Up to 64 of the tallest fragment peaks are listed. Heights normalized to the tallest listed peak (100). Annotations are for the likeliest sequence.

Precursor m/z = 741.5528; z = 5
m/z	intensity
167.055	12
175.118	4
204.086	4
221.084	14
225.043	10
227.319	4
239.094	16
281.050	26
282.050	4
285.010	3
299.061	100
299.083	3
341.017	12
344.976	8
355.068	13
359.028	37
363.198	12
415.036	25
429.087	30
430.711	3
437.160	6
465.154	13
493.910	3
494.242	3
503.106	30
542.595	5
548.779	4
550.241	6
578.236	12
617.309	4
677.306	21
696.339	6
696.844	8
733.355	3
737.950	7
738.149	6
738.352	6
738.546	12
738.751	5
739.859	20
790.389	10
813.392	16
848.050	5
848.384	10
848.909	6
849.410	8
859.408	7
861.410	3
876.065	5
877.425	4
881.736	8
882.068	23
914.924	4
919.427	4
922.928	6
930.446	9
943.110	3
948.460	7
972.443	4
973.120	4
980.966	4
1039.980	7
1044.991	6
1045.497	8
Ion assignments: 175.118 y1, 363.198 y3, 437.160 a4, 465.154 b4, 542.595 y13^3, 548.779 y8^2, 550.241 a5, 578.236 b5, 617.309 y9^2, 677.306 b6, 696.339 y11^2, 696.844 y11^2 13C, 737.950 precursor-H2O^5, 738.149 precursor-NH3^5, 738.352 precursor-NH3^5 13C, 738.546 precursor-NH3^5 13C2, 738.751 precursor-NH3^5 13C3, 790.389 b7, 813.392 y13^2, 848.050 y22^3, 848.384 y22^3 13C, 848.909 y14^2, 849.410 y14^2 13C, 859.408 b8-H2O, 877.425 b8, 881.736 y23^3, 882.068 y23^3 13C, 919.427 y24^3, 922.928 b18^2, 930.446 y15^2, 943.110 y25^3, 948.460 b9, 972.443 y16-NH3^2, 980.966 y16^2, 1039.980 b20^2, 1044.991 y18^2, 1045.497 y18^2 13C
Suggested sequence: C(pyrocam)SPHLVLSALTSDNHGATYAFSGTHYWRLDTSR
Certainty: medium, 70%
Other candidates: n/a

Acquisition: Conditions of this sample: material: plasma. The proteins underwent trypsin digestion. Fragmentation mode: HCD.